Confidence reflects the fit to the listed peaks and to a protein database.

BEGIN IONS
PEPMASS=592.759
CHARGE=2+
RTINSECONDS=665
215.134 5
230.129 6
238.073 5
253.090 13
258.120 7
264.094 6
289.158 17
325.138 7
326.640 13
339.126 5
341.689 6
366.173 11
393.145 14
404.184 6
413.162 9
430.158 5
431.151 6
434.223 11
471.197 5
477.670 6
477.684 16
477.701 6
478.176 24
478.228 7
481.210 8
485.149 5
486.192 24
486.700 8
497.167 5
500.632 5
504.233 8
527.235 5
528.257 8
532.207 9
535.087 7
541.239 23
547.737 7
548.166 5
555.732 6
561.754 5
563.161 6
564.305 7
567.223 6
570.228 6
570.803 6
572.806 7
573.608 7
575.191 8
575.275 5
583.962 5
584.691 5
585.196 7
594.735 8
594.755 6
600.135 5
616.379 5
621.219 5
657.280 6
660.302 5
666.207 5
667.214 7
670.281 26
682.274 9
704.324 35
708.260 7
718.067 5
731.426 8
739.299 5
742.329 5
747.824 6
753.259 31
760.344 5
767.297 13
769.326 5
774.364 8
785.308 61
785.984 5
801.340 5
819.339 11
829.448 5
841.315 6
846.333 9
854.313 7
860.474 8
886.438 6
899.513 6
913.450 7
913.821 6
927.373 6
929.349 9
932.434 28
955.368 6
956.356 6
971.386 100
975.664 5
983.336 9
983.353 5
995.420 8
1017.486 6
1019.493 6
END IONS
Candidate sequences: not identified
Measured neutral mass: 1183.503 Da

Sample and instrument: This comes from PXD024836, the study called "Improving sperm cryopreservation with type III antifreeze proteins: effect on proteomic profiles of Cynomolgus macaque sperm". Experimental condition: organism: Macaca fascicularis; material: sperm. The digest was prepared with trypsin. Data were collected on timsTOF Pro.